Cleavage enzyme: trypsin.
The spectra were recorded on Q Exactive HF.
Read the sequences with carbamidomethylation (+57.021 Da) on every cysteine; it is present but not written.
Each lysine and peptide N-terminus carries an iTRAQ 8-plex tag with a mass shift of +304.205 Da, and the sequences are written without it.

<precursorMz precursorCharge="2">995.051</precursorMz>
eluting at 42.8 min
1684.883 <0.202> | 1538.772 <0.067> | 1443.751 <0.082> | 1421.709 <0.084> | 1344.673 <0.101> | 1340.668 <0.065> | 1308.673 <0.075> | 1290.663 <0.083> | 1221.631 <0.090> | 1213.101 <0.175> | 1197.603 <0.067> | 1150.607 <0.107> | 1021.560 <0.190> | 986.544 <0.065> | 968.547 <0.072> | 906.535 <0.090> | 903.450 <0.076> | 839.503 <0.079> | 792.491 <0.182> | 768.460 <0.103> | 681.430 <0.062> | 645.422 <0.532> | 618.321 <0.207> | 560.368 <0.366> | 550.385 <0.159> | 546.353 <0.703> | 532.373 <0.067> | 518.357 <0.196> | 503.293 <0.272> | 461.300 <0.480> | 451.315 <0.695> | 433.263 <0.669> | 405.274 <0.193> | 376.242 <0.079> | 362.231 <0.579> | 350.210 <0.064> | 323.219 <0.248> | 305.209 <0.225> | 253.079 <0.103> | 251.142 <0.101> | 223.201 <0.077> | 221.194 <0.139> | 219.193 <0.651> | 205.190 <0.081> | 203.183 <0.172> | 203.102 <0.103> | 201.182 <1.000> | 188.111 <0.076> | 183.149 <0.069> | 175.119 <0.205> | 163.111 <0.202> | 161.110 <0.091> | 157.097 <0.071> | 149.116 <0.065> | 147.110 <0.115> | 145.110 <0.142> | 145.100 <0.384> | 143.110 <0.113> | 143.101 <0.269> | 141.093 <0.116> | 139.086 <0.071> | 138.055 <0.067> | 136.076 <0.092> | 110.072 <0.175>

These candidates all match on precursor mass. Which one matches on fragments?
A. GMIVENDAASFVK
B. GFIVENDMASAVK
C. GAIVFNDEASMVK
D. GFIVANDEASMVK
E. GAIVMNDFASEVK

C, GAIVFNDEASMVK. b and y ions matched to peaks: 4 for A, 4 for B, 20 for C, 15 for D and 9 for E.

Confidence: near certain
Peak labels:
* 546.353 = b(3)
* 451.315 = y(1)
* 433.263 = b(2)
* 362.231 = b(1)
* 645.422 = b(4)
* 518.357 = a(3)
* 405.274 = a(2)
* 1021.560 = b(7)
* 792.491 = b(5)
* 550.385 = y(2)
* 1150.607 = b(8)
* 768.460 = y(4)
* 1344.673 = y(9)
* 906.535 = b(6)
* 1221.631 = b(9)
* 1421.709 = b(11)-H2O
* 1290.663 = b(10)-H2O
* 1443.751 = y(10)
* 839.503 = y(5)
* 1308.673 = b(10)
* 968.547 = y(6)
* 1197.603 = y(8)
* 1538.772 = b(12)
* 532.373 = y(2)-H2O
* 986.544 = parent-NH3++
* 681.430 = y(3)